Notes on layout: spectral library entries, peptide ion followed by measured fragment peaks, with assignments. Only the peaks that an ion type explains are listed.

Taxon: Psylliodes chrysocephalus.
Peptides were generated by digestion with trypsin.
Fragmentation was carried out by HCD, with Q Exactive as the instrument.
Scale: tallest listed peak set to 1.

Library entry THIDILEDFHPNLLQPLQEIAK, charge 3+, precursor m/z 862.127
<pre>
239.114	1.00 b2
1173.647	0.43 y20^2
1363.795	0.38 y12
352.198	0.34 b3
798.474	0.32 y7
1117.101	0.32 y19^2
199.181	0.26 int(IL-CO)
227.175	0.19 int(IL)
467.224	0.18 b4
893.962	0.17 b15^2
580.308	0.13 b5
468.244	0.13 int(PLQE)
218.150	0.13 y2
885.449	0.12 b15-NH3^2
1003.041	0.12 y17^2
937.461	0.12 b8
682.402	0.11 y12^2
824.463	0.11 y14^2
828.448	0.10 y21^3
339.202	0.10 int(LQP)
1084.529	0.09 b9
926.530	0.09 y8
285.134	0.08 int(FH)
693.393	0.08 b6
1039.611	0.08 y9
1059.585	0.08 y18^2
909.508	0.07 y8-NH3
331.235	0.06 y3
211.119	0.06 a2
460.276	0.06 y4
325.187	0.06 int(PNL)
856.463	0.06 p-NH3^3
1221.593	0.06 b10
566.327	0.05 int(PNLLQ)
</pre>
Probability: 0.99

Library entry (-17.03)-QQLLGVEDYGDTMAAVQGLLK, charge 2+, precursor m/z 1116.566
<pre>
353.182	1.00 b3
523.287	0.94 b5
466.266	0.57 b4
1610.773	0.45 y15
1203.640	0.43 y12
622.356	0.30 b6
558.361	0.26 y5
1481.732	0.26 y14
430.302	0.23 y4
728.467	0.22 y7
438.271	0.21 a4
325.187	0.21 a3
657.430	0.21 y6
1366.702	0.20 y13
799.505	0.19 y8
1766.865	0.19 y17
1031.594	0.16 y10
240.098	0.15 b2
594.362	0.12 a6
260.197	0.12 y2
930.547	0.11 y9
1146.623	0.09 y11
541.336	0.09 y5-NH3
1592.750	0.08 y15-H2O
401.168	0.06 int(GVED)
495.294	0.06 a5
284.197	0.06 int(LLG)
1709.853	0.05 y16
751.399	0.04 b7
242.186	0.04 y2-H2O
866.434	0.04 b8
399.226	0.04 int(LGVE)
506.261	0.03 b5-NH3
299.171	0.03 int(AVQ)
373.281	0.03 y3
157.097	0.03 int(GV)
1029.490	0.03 b9
270.181	0.03 int(LGV)
1302.574	0.02 b12
412.255	0.02 int(QLLG)
229.118	0.02 int(VE)
201.123	0.02 int(VE-CO)
245.078	0.02 int(ED)
</pre>
Probability: 0.99

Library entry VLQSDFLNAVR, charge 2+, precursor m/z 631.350
<pre>
185.165	1.00 a2
921.480	0.69 y8
1049.539	0.46 y9
516.267	0.46 y9-H2O^2
213.160	0.42 b2
175.119	0.37 y1
101.071	0.34 Q immonium
120.081	0.28 F immonium
719.422	0.24 y6
459.269	0.24 y4
572.353	0.20 y5
834.448	0.19 y7
242.150	0.19 int(LQ)
299.173	0.16 int(LNA)
1032.512	0.14 y9-NH3
186.087	0.14 int(NA)
158.093	0.09 y1-NH3
345.224	0.09 y3
341.217	0.08 b3
274.188	0.06 y2
</pre>
Probability: 0.99

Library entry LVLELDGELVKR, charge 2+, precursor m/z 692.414
<pre>
213.160	1.00 b2
185.165	0.97 a2
586.337	0.69 y10^2
1171.667	0.67 y10
929.542	0.57 y8
816.457	0.56 y7
1058.584	0.51 y9
701.430	0.43 y6
243.134	0.40 int(LE)
326.244	0.23 b3
175.119	0.20 y1
455.286	0.19 b4
465.275	0.19 y8^2
529.795	0.17 y9^2
215.139	0.17 int(LE-CO)
635.875	0.14 y11^2
356.218	0.11 int(LEL)
520.789	0.10 y9-H2O^2
515.366	0.10 y4
303.213	0.09 y2
342.202	0.08 int(VLE)
402.282	0.07 y3
427.292	0.06 a4
683.411	0.04 p-H2O^2
471.246	0.04 int(LELD)
1040.581	0.04 y9-H2O
644.414	0.03 y5
577.337	0.03 y10-H2O^2
351.219	0.03 y6^2
358.161	0.03 int(ELD)
1270.745	0.02 y11
911.535	0.01 y8-H2O
</pre>
Probability: 0.99

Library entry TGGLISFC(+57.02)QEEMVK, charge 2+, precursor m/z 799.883
<pre>
1157.495	1.00 y9
329.182	0.84 b4
216.098	0.79 b3
301.187	0.72 a4
1270.579	0.32 y10
1070.465	0.27 y8
923.402	0.25 y7
147.113	0.18 y1
120.081	0.17 F immonium
414.271	0.16 a5
129.102	0.13 y1-H2O
311.171	0.13 b4-H2O
228.134	0.13 int(GGL)
442.266	0.12 b5
201.124	0.12 int(IS)
159.076	0.12 b2
199.181	0.11 int(LI-CO)
377.223	0.09 y3
143.119	0.08 int(GL-CO)
227.176	0.08 int(LI)
130.086	0.08 y1-NH3
246.181	0.05 y2
506.267	0.04 y4
424.256	0.04 b5-H2O
635.311	0.04 y5
171.113	0.03 int(GL)
173.129	0.03 int(IS-CO)
</pre>
Probability: 0.99